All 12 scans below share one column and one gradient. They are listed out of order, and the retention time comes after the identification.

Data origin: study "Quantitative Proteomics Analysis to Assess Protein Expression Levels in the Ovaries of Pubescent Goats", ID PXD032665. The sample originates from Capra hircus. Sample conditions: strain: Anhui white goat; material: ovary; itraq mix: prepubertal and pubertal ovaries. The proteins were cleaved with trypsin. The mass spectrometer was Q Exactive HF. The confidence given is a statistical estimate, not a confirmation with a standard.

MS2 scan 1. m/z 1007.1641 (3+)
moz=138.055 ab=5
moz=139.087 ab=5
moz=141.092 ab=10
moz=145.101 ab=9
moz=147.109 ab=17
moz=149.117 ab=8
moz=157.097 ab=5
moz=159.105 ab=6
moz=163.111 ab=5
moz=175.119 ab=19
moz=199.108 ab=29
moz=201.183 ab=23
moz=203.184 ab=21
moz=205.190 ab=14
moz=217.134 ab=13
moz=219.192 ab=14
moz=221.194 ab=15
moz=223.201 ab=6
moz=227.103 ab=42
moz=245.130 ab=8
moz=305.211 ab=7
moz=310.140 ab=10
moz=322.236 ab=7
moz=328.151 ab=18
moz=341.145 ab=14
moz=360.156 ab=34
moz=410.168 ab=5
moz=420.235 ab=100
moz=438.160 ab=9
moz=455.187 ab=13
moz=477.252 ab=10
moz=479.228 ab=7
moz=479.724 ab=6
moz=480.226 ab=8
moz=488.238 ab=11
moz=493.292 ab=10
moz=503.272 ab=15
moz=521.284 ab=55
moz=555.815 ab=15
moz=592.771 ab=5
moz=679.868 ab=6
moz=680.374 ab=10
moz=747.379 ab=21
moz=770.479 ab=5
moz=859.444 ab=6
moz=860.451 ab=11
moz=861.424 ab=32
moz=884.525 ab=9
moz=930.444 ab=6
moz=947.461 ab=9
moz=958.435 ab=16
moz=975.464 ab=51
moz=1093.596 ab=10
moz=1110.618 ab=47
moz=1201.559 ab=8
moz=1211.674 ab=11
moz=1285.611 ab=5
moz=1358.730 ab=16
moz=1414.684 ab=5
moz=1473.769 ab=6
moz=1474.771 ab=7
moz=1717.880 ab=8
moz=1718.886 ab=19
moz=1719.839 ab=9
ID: [iTRAQ8plex]-DTPENNPETPFDFTPENYK[iTRAQ8plex]R, confident, 99%
Ion assignments: y1 at 175.119; int(TP) at 199.108; int(PF-CO) at 217.134; int(PE) at 227.103; int(PF) at 245.130; whole tag at 305.211; int(TPE-H2O) at 310.140; int(TPE) at 328.151; int(PEN) at 341.145; int(PFD) at 360.156; int(FDF) at 410.168; b1 at 420.235; int(PENN) at 455.187; a2 at 493.292; b2-H2O at 503.272; b2 at 521.284; y6^2+ at 555.815; y8^2+ at 679.868; y8^2+ isotope at 680.374; b4 at 747.379; y3 at 770.479; y11^2+ at 859.444; b5 at 861.424; y4 at 884.525; b6-NH3 at 958.435; b6 at 975.464; y6-NH3 at 1093.596; y6 at 1110.618; b8 at 1201.559; y7 at 1211.674; y8 at 1358.730; b19-NH3^2+ at 1414.684; y9 at 1473.769; y9 isotope at 1474.771; y11 at 1717.880
RT (min): 42.4

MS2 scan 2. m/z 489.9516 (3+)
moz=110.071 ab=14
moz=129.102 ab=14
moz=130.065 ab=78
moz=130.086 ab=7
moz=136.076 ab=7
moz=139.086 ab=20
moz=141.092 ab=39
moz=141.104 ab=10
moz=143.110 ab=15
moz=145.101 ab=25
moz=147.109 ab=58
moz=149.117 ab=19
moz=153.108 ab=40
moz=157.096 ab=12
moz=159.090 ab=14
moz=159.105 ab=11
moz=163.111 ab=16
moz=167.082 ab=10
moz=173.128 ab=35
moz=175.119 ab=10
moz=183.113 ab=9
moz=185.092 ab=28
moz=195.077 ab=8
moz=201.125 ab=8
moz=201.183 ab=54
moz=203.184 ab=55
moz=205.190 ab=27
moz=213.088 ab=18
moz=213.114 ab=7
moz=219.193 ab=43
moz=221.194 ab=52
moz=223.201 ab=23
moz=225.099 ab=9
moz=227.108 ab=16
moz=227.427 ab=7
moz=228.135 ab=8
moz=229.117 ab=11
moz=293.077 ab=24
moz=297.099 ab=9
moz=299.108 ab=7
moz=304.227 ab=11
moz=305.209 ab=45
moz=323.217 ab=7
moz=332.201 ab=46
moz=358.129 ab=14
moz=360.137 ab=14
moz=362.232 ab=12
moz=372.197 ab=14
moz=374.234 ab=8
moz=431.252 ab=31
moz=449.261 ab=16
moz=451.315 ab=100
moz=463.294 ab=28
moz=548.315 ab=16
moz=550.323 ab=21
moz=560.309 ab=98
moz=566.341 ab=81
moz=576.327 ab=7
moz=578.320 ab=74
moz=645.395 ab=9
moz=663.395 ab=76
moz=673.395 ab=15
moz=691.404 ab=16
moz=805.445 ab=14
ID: [iTRAQ8plex]-WSLNPDK[iTRAQ8plex], probable, 95%
Ion assignments: W immonium at 159.090; whole tag at 305.209; y3^2+ at 332.201; y1 at 451.315; a1 at 463.294; a2 at 550.323; b2-H2O at 560.309; y2 at 566.341; b2 at 578.320; y3 at 663.395; b3-H2O at 673.395; b3 at 691.404; b4 at 805.445
RT (min): 37.2

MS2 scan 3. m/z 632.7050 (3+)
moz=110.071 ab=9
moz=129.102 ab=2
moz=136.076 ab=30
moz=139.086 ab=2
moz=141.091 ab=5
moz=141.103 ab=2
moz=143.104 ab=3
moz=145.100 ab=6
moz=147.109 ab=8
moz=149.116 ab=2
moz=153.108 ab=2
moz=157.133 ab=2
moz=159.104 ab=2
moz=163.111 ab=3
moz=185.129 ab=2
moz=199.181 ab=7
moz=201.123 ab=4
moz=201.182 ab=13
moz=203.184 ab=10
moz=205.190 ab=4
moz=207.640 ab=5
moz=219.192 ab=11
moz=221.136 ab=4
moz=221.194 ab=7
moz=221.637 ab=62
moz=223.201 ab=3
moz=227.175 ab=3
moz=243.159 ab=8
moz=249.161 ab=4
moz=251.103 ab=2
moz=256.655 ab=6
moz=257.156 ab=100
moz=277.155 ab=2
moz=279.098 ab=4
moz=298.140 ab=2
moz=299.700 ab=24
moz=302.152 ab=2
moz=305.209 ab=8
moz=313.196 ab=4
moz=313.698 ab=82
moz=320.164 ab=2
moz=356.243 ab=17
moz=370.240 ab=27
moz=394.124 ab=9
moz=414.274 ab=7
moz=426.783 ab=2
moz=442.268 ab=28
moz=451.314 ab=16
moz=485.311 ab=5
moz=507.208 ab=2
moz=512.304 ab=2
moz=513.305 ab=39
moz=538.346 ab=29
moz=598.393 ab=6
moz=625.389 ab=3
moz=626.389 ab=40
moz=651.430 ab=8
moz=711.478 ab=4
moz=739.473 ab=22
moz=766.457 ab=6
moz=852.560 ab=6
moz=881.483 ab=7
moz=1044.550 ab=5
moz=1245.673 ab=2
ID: [iTRAQ8plex]-HALIIYDDLSK[iTRAQ8plex], confident, 99%
Ion assignments: H immonium at 110.071; Y immonium at 136.076; int(AL-CO) at 157.133; int(AL) at 185.129; int(LI-CO) at 199.181; int(LS) at 201.123; b1^2+ at 221.637; int(LI) at 227.175; int(IY-CO) at 249.161; int(YD-CO) at 251.103; b2^2+ at 257.156; int(IY) at 277.155; int(YD) at 279.098; whole tag at 305.209; b3^2+ at 313.698; b4^2+ at 370.240; int(YDD) at 394.124; a1 at 414.274; b5^2+ at 426.783; b1 at 442.268; y1 at 451.314; a2 at 485.311; int(IYDD) at 507.208; b2 at 513.305; y2 at 538.346; a3 at 598.393; b3 at 626.389; y3 at 651.430; a4 at 711.478; b4 at 739.473; y4 at 766.457; b5 at 852.560; y5 at 881.483; y6 at 1044.550; b8 at 1245.673
RT (min): 42.1

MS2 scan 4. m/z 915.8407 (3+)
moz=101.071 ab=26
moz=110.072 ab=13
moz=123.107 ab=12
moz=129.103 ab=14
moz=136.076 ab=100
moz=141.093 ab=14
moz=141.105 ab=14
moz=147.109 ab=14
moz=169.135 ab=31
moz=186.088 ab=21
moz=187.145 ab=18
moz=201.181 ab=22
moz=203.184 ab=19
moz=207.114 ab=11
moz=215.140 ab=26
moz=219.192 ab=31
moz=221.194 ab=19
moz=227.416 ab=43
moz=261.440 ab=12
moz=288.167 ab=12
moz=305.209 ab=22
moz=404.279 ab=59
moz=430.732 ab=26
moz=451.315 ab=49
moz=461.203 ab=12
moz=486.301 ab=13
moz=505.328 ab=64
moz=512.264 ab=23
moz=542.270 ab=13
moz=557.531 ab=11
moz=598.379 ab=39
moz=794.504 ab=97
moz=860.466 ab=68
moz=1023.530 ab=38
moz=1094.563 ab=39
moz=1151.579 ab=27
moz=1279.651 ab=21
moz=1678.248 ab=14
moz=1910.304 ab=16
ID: [iTRAQ8plex]-VTPEEYAGQITLMDVPVFK[iTRAQ8plex], confident, 99%
Ion assignments: Q immonium at 101.071; Y immonium at 136.076; int(GQ) at 186.088; int(IT-CO) at 187.145; int(IT) at 215.140; whole tag at 305.209; b1 at 404.279; y1 at 451.315; int(TLMD) at 461.203; b2 at 505.328; y2 at 598.379; y4 at 794.504; b5 at 860.466; b6 at 1023.530; b7 at 1094.563; b8 at 1151.579; b9 at 1279.651
RT (min): 57.4

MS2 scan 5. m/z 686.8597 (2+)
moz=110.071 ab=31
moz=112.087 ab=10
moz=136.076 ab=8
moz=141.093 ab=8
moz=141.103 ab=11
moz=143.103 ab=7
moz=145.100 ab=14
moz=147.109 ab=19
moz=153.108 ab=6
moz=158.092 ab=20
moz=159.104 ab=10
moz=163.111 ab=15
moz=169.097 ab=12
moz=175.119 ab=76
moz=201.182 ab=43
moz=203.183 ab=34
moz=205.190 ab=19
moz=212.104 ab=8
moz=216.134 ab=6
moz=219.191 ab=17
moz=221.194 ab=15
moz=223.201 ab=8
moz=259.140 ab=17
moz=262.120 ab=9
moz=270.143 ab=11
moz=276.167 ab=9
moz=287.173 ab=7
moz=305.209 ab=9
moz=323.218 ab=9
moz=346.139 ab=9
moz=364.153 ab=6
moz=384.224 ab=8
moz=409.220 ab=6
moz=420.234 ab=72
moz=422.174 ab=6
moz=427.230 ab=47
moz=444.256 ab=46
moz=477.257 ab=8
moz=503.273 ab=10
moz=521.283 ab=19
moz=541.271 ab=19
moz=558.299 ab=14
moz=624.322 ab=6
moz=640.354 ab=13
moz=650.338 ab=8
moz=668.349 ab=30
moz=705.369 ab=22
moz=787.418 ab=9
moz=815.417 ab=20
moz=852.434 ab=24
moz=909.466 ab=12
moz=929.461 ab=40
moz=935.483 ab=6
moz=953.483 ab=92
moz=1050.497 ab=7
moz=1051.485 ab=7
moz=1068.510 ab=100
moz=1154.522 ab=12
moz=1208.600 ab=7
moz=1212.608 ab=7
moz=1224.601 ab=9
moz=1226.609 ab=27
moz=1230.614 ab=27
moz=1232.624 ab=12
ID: [iTRAQ8plex]-DTFFNPATR, confident, 99%
Ion assignments: R-NH3 immonium at 112.087; int(PA-CO) at 141.103; y1-NH3 at 158.092; int(PA) at 169.097; y1 at 175.119; int(NP) at 212.104; y2-NH3 at 259.140; int(FN) at 262.120; int(PAT) at 270.143; y2 at 276.167; whole tag at 305.209; b1 at 420.234; y4-NH3 at 427.230; y4 at 444.256; b2-H2O at 503.273; b2 at 521.283; y5-NH3 at 541.271; y5 at 558.299; a3 at 640.354; b3-H2O at 650.338; b3 at 668.349; y6 at 705.369; b4 at 815.417; y7 at 852.434; b5 at 929.461; y8-H2O at 935.483; y8 at 953.483
RT (min): 38.1

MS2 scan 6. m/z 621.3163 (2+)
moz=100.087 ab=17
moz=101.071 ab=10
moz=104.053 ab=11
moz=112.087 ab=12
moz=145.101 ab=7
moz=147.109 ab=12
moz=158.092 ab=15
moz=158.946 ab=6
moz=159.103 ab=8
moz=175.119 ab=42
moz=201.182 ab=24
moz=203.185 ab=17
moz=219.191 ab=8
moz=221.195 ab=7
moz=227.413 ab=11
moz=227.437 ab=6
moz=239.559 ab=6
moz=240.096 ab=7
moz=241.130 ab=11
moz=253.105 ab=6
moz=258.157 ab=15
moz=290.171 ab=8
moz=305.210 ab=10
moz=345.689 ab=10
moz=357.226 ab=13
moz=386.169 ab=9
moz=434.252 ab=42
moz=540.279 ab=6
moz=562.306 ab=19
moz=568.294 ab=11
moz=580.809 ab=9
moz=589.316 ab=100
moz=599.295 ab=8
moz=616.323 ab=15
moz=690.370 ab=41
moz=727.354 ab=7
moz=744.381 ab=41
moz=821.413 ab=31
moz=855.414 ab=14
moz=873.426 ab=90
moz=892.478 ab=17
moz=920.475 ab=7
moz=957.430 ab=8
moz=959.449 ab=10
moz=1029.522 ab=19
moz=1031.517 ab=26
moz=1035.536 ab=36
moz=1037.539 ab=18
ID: [iTRAQ8plex]-EQQMVM[Oxidation]R, confident, 98%
Ion assignments: Q immonium at 101.071; M immonium at 104.053; R-NH3 immonium at 112.087; y1-NH3 at 158.092; y1 at 175.119; y2-CH4SO at 258.157; whole tag at 305.210; y3-CH4SO at 357.226; b1 at 434.252; b2 at 562.306; p-CH4SO^2+ at 589.316; y5-CH4SO at 616.323; b3 at 690.370; y6-CH4SO at 744.381; b4 at 821.413; a5 at 892.478; b5 at 920.475
RT (min): 21.7

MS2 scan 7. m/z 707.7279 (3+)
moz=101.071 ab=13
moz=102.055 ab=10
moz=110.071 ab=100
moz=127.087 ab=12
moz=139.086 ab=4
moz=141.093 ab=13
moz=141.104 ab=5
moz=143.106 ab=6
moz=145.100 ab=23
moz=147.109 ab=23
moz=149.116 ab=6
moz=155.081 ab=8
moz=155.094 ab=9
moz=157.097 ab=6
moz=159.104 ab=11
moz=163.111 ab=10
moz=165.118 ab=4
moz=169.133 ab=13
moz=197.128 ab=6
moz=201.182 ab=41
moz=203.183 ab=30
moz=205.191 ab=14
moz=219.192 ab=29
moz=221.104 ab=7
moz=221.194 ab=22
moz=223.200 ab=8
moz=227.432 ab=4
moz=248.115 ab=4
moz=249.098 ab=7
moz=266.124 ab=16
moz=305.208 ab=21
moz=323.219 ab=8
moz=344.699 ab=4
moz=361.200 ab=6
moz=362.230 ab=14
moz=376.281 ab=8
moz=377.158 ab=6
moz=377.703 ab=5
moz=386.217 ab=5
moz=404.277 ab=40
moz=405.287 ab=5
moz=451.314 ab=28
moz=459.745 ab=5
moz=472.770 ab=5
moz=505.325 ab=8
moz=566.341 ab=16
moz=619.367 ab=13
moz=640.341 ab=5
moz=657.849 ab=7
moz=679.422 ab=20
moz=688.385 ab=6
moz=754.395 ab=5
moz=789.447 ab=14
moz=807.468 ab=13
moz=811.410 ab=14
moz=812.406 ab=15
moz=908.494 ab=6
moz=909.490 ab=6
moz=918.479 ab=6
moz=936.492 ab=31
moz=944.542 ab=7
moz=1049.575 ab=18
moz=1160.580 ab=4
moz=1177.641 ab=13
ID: [iTRAQ8plex]-VTNSTELQHQLDK[iTRAQ8plex], confident, 99%
Ion assignments: Q immonium at 101.071; E immonium at 102.055; H immonium at 110.071; whole tag at 305.208; a1 at 376.281; b1 at 404.277; y1 at 451.314; y5^2+ at 472.770; b2 at 505.325; y2 at 566.341; b3 at 619.367; b9^2+ at 657.849; y3 at 679.422; b4-H2O at 688.385; b5-H2O at 789.447; y4 at 807.468; a6 at 908.494; a6 isotope at 909.490; b6-H2O at 918.479; b6 at 936.492; y5 at 944.542; b7 at 1049.575; b8-NH3 at 1160.580; b8 at 1177.641
RT (min): 32.7

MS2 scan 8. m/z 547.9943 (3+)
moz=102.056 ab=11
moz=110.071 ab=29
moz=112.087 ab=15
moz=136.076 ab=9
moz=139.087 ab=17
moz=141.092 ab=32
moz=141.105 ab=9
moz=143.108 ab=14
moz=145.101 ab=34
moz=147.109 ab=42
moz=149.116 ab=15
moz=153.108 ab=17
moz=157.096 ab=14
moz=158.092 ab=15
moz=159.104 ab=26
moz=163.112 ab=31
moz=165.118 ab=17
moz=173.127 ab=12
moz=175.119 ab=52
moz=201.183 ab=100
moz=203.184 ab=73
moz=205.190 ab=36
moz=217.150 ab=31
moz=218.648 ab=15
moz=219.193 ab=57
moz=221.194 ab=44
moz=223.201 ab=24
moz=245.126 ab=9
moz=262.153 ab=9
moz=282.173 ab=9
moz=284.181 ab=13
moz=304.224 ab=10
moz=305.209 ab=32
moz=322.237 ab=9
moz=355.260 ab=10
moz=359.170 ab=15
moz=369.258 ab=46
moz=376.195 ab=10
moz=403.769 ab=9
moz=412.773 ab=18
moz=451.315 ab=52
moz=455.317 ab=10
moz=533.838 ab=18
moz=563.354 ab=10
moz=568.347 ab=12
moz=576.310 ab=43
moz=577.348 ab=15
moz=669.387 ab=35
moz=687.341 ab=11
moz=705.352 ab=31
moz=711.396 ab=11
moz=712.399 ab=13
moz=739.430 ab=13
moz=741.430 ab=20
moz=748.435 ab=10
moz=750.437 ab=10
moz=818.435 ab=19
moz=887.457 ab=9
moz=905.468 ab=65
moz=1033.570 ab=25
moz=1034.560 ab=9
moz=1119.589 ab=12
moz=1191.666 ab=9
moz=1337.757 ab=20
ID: [iTRAQ8plex]-K[iTRAQ8plex]SLESINSR, confident, 99%
Ion assignments: E immonium at 102.056; R-NH3 immonium at 112.087; y1-NH3 at 158.092; y1 at 175.119; y2-NH3 at 245.126; y2 at 262.153; y3-NH3 at 359.170; b1^2+ at 369.258; y3 at 376.195; b2-H2O^2+ at 403.769; b2^2+ at 412.773; b4^2+ at 533.838; b5-H2O^2+ at 568.347; y5 at 576.310; b5^2+ at 577.348; y6-H2O at 687.341; y6 at 705.352; y7 at 818.435; y8-H2O at 887.457; y8 at 905.468
RT (min): 26.9

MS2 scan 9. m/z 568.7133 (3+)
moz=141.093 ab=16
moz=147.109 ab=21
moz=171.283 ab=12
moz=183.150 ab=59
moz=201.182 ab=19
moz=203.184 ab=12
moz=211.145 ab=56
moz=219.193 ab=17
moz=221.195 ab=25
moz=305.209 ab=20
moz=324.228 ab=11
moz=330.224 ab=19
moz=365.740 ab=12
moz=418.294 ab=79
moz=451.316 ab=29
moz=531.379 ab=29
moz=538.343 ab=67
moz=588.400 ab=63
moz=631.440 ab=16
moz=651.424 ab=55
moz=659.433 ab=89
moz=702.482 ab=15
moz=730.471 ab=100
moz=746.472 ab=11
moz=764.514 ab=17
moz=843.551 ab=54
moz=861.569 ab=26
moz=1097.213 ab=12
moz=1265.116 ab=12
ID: [iTRAQ8plex]-LLGAALPLLSK[iTRAQ8plex], confident, 99%
Ion assignments: whole tag at 305.209; int(LPL) at 324.228; b1 at 418.294; y1 at 451.316; b2 at 531.379; y2 at 538.343; b3 at 588.400; a4 at 631.440; y3 at 651.424; b4 at 659.433; a5 at 702.482; b5 at 730.471; y4 at 764.514; b6 at 843.551; y5 at 861.569
RT (min): 58.1

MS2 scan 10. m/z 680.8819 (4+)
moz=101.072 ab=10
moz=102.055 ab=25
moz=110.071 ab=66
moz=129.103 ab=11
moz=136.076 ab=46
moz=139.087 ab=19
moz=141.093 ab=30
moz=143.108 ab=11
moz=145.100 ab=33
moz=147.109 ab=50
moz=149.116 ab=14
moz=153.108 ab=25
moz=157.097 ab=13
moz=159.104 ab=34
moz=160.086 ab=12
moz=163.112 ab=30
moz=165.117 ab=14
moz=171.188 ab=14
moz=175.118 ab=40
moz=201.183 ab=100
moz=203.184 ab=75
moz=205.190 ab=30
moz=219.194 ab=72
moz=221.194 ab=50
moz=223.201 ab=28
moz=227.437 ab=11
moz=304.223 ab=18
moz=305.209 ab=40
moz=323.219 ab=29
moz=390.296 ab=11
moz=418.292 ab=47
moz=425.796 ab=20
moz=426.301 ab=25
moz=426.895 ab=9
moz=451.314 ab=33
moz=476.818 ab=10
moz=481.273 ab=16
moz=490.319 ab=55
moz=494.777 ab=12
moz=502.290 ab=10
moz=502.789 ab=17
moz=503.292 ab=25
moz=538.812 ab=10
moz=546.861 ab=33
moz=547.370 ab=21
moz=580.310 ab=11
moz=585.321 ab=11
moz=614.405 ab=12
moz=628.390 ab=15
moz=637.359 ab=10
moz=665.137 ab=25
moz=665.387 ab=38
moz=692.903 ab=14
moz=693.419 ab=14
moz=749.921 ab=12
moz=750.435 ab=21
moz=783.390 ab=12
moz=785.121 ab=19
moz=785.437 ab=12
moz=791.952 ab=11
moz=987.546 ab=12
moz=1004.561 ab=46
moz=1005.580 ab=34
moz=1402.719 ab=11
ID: [iTRAQ8plex]-LK[iTRAQ8plex]EIYENM[Oxidation]APGENK[iTRAQ8plex]R, confident, 99%
Ion assignments: E immonium at 102.055; Y immonium at 136.076; y1 at 175.118; whole tag at 305.209; a1 at 390.296; b1 at 418.292; b2^2+ at 425.796; b3^2+ at 490.319; y6^2+ at 502.789; b4^2+ at 546.861; b5^2+ at 628.390; b6^2+ at 692.903; b7^2+ at 749.921; y6-NH3 at 987.546; y6 at 1004.561
RT (min): 34.6

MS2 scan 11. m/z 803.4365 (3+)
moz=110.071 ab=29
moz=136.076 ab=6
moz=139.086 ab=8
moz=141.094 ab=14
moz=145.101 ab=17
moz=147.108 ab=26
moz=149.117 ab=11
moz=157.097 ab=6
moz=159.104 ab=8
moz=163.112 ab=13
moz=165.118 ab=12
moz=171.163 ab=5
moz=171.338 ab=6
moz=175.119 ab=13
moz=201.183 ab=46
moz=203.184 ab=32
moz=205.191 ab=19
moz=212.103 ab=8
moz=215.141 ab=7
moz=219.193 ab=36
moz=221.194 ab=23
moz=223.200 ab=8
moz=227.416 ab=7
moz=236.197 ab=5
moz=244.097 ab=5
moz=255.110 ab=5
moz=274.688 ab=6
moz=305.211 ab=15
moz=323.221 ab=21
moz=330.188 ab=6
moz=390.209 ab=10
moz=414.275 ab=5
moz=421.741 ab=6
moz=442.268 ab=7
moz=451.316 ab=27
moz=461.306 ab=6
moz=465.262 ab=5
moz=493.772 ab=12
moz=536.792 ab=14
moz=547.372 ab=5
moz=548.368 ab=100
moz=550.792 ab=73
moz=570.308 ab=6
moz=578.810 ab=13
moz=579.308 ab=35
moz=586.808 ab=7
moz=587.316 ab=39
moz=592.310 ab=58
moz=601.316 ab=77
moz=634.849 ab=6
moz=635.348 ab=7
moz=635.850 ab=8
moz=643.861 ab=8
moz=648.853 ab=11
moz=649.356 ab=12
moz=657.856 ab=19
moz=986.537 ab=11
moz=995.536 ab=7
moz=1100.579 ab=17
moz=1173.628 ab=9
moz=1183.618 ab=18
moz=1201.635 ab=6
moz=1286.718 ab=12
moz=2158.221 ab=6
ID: [iTRAQ8plex]-RFSFSGNTLVSSSADPK[iTRAQ8plex], confident, 99%
Ion assignments: y2^2+ at 274.688; whole tag at 305.211; b4^2+ at 421.741; y1 at 451.316; b1 at 461.306; b5^2+ at 465.262; b6^2+ at 493.772; y2 at 548.368; b7^2+ at 550.792; b8-H2O^2+ at 592.310; b8^2+ at 601.316; b9-H2O^2+ at 648.853; b9-NH3^2+ at 649.356; b9^2+ at 657.856; b6 at 986.537; y7 at 995.536; b7 at 1100.579; a8 at 1173.628; b8-H2O at 1183.618; b8 at 1201.635
RT (min): 38.9

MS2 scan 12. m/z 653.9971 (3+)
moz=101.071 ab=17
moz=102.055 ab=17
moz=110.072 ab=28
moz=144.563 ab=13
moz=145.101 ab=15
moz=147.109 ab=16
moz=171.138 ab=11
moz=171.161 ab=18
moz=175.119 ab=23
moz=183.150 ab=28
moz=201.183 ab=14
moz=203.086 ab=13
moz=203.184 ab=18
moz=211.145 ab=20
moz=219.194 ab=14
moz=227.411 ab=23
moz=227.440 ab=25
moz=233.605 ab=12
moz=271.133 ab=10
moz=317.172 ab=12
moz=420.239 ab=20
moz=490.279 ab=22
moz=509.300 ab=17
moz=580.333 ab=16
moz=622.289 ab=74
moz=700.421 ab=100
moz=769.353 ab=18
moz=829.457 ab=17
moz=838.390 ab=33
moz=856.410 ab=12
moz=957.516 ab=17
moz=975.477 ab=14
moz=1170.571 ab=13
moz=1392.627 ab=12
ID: [iTRAQ8plex]-DSDFSFQEPIMALR, confident, 99%
Ion assignments: Q immonium at 101.071; E immonium at 102.055; y1 at 175.119; int(PI-CO) at 183.150; int(MA) at 203.086; int(PI) at 211.145; b1 at 420.239; y4 at 490.279; y6 at 700.421; y7 at 829.457; b5-H2O at 838.390; y8 at 957.516
RT (min): 53.6